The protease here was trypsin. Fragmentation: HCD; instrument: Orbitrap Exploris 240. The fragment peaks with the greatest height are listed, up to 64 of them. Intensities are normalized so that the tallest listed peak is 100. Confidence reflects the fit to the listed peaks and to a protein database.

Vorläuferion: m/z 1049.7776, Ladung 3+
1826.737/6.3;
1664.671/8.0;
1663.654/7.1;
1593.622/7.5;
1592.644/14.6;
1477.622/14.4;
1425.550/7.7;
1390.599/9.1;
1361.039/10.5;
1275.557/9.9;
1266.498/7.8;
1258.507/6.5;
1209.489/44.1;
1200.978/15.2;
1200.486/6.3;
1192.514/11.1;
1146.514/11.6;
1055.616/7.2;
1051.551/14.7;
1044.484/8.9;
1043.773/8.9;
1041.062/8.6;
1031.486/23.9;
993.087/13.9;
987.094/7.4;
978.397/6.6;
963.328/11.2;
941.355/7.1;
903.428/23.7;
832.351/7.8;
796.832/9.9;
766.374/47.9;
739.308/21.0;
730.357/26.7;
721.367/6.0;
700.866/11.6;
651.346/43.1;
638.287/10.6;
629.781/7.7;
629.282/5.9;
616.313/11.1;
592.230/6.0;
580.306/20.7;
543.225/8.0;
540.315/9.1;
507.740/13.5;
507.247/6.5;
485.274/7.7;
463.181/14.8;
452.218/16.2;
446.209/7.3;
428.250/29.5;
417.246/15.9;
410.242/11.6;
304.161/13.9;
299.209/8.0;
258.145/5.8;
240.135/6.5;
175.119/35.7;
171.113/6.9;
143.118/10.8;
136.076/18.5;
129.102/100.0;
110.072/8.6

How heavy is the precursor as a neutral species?
Neutral mass: 3146.311 Da; formula: (m/z − 1.00728) × 3.

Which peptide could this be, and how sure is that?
{"GLKEGMNPSYDEYADSDEDQHDAYLER": "99%"}

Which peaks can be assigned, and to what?
* 110.072 = Imm-H
* 136.076 = Imm-Y
* 143.118 = a2
* 171.113 = b2
* 175.119 = y1
* 240.135 = internal-KE-H2O
* 258.145 = internal-KE
* 299.209 = b3
* 304.161 = y2
* 410.242 = b4-H2O
* 417.246 = y3
* 428.250 = b4
* 446.209 = internal-KEGM
* 452.218 = y7++
* 463.181 = internal-PSYD
* 485.274 = b5
* 507.247 = y8-H2O++
* 507.740 = y8-NH3++
* 580.306 = y4
* 616.313 = b6
* 629.282 = y10-H2O++
* 629.781 = y10-NH3++
* 638.287 = y10++
* 651.346 = y5
* 730.357 = b7
* 739.308 = y12++
* 766.374 = y6
* 796.832 = y13++
* 832.351 = y14++
* 903.428 = y7
* 978.397 = y16++
* 1031.486 = y8
* 1043.773 = parent-H2O+++
* 1146.514 = y9
* 1192.514 = b11
* 1200.486 = y20-H2O++
* 1200.978 = y20-NH3++
* 1209.489 = y20++
* 1266.498 = y21++
* 1275.557 = y10
* 1390.599 = y11
* 1477.622 = y12
* 1592.644 = y13
* 1663.654 = y14
* 1664.671 = y14 iso1
* 1826.737 = y15

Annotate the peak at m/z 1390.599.
m/z 1390.599 = y11; the last 11 residues (DEDQHDAYLER), charge 1+.

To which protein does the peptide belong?
FACT complex subunit SSRP1 (SSRP1, Q08945), residues 429 to 455.

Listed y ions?
y1, y2, y3, y4, y5, y6, y7, y8, y9, y10, y11, y12, y13, y14, y15, y16, y20 and y21.